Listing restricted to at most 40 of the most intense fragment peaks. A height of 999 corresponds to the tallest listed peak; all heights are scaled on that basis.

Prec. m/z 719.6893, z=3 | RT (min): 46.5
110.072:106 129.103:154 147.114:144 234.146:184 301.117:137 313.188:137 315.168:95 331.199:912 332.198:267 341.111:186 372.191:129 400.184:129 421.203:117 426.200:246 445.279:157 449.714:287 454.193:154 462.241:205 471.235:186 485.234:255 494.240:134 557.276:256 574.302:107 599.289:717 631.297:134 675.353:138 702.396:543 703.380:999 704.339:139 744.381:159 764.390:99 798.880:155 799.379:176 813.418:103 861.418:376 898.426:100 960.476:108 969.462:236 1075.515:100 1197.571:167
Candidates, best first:
1. (pyro)-QNDILHHGALDVGENVMPSK [99%]
Modified residues: cyclisation to pyroglutamate on the N-terminus; Monoisotopic mass: 2156.0321 Da; Precursor mass error: +6.5 ppm; Bond coverage: 15 of 19; Taxon: Homo sapiens
Identified fragments: 331.20 (y3); 599.29 (b11(2+)); 861.42 (y8); 449.71 (b8(2+)); 485.23 (b9(2+)); 426.20 (a4); 969.46 (b9); 462.24 (y4); 341.11 (b3); 234.15 (y2); 799.38 (b15(2+) iso1); 1197.57 (b11); 798.88 (b15(2+)); 129.10 (y1-H2O); 454.19 (b4); 147.11 (y1); 704.34 (b6); 675.35 (y6); 301.12 (GEN internal); 313.19 (y3-H2O); 400.18 (VGEN internal); 421.20 (b7(2+)); 110.07 (immonium H); 1075.52 (y10); 898.43 (b8)

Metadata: The sample derives from Homo sapiens. Proteolysis was carried out with trypsin. Dissociation method: HCD.